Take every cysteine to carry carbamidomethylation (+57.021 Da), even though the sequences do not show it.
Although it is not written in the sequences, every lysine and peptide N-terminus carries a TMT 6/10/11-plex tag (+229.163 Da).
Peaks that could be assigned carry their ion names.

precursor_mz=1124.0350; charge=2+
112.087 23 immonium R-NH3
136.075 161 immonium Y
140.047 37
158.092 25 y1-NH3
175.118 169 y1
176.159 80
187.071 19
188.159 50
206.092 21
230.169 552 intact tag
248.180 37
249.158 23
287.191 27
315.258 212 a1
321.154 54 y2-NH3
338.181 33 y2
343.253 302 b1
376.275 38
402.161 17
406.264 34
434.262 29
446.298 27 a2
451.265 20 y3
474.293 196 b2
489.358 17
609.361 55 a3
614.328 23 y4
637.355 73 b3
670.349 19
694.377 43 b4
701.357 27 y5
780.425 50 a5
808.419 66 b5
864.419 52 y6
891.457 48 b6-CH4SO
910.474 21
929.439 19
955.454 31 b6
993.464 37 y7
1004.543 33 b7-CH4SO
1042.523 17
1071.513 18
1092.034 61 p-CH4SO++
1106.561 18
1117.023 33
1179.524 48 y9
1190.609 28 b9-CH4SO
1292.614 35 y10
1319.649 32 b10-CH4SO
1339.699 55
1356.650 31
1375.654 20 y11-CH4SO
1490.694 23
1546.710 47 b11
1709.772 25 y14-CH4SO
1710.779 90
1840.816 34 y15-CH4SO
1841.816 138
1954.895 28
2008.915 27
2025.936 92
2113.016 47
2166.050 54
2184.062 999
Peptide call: IMYGNM(+15.99)LGEEYSYLYR, probability 0.99
Modified residues: oxidation on M6 | Formula: C99[13C]4H152N21[15N]O30S2 | Calculated monoisotopic mass: 2246.0591 Da | Error: -1.6 ppm | Intensity explained: 55% | Bonds covered: 14 of 15 | Protein: Phosphate carrier protein, mitochondrial (NEMVEDRAFT_v1g194342, A7SWV8) | Protein positions: 136-151 | Taxon: Nematostella vectensis | Order taken from the database: G8-E9

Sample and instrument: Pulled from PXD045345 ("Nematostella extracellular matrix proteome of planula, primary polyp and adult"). Species: Nematostella vectensis. Enzymatic digestion was performed using trypsin. Note that the instrument was Q Exactive.